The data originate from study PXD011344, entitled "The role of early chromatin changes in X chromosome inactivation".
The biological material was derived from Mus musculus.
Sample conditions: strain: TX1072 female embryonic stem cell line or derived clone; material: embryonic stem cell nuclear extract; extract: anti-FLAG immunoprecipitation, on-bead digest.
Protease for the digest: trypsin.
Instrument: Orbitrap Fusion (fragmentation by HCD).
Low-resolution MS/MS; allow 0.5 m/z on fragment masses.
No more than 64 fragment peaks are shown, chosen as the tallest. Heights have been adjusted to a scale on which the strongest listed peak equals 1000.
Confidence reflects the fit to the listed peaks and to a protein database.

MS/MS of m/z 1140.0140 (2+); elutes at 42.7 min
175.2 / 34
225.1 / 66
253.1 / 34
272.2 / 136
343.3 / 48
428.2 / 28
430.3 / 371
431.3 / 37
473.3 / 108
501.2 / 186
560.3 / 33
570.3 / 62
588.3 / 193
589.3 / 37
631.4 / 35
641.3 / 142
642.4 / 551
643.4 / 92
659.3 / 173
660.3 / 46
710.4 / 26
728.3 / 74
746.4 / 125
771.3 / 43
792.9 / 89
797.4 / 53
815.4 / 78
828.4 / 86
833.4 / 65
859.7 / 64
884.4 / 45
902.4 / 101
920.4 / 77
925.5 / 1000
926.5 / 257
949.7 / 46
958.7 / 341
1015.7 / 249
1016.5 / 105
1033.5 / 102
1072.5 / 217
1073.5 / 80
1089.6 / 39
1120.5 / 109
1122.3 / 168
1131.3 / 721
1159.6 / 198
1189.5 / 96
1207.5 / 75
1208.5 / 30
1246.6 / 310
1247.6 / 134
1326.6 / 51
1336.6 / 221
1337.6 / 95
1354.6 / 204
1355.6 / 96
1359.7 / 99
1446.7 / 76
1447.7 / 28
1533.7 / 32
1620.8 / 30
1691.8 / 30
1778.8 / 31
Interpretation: TFDHSASSSLSSFPGEPDSAPR
ID confidence: 0.99
Not ruled out: none in contention
Chemical formula: C97H143N27O37; Bond coverage: 19 of 21; From protein: Protein Shroom2 (Shroom2, A2ALU4); Protein positions: 739-760
Peak annotations: 175.2 (y1) | 272.2 (y2) | 343.3 (y3) | 430.3 (y4) | 431.3 (y4 13C) | 473.3 (a4) | 501.2 (b4) | 560.3 (a5) | 570.3 (b5-H2O) | 588.3 (b5) | 589.3 (b5 13C) | 631.4 (a6) | 641.3 (b6-H2O) | 642.4 (y6) | 643.4 (y6 13C) | 659.3 (b6) | 660.3 (b6 13C) | 728.3 (b7-H2O) | 746.4 (b7) | 771.3 (y7) | 815.4 (b8-H2O) | 828.4 (y8) | 833.4 (b8) | 902.4 (b9-H2O) | 920.4 (b9) | 925.5 (y9) | 926.5 (y9 13C) | 958.7 (y19^2) | 1033.5 (b10) | 1072.5 (y10) | 1073.5 (y10 13C) | 1089.6 (y21^2) | 1120.5 (b11) | 1131.3 (p-H2O^2) | 1159.6 (y11) | 1189.5 (b12-H2O) | 1207.5 (b12) | 1208.5 (b12 13C) | 1246.6 (y12) | 1247.6 (y12 13C) | 1326.6 (a13) | 1336.6 (b13-H2O) | 1337.6 (b13-H2O 13C) | 1354.6 (b13) | 1355.6 (b13 13C) | 1359.7 (y13) | 1446.7 (y14) | 1447.7 (y14 13C) | 1533.7 (y15) | 1620.8 (y16) | 1691.8 (y17) | 1778.8 (y18)